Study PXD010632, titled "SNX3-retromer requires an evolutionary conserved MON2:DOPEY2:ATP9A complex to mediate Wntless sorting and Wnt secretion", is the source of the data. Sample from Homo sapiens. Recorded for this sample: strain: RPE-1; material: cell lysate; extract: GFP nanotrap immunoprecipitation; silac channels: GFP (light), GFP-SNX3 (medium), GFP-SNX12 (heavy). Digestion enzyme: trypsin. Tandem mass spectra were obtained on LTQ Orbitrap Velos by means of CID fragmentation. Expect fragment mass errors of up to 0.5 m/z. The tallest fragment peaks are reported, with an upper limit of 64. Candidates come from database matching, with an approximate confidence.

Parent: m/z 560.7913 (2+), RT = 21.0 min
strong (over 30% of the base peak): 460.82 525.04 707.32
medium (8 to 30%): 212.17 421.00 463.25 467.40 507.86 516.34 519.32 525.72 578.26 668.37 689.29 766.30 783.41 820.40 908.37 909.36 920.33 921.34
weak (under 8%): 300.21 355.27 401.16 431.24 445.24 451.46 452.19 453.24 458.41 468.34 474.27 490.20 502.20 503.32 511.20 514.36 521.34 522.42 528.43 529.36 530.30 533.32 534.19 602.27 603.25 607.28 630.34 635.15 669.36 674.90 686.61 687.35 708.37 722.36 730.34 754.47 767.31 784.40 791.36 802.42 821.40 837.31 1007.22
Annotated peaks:
355.27 → y3 +AEK(+8)
668.37 → y6 +SIL
783.41 → y7 +D
920.33 → y8 +H
460.82 → y8++
525.04 → y9++ +E
453.24 → b4
766.30 → b7 +SIL
837.31 → b8 +A
516.34 → y9-H2O++
635.15 → b6-H2O
669.36 → y6 M+1
767.31 → b7 M+1
784.40 → y7 M+1
921.34 → y8 M+1
Peptide: AEHDSILAEK(+8) - very high
Mods: a heavy SILAC label on K10
Calculated mass: 1119.5652 Da
Explained intensity: 42%
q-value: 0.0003
From protein: Threonine--tRNA ligase 1, cytoplasmic (TARS1, P26639)
Protein positions: 66-75
Organism: Homo sapiens
Residues whose order the peaks leave open: S5-L7, E9-K10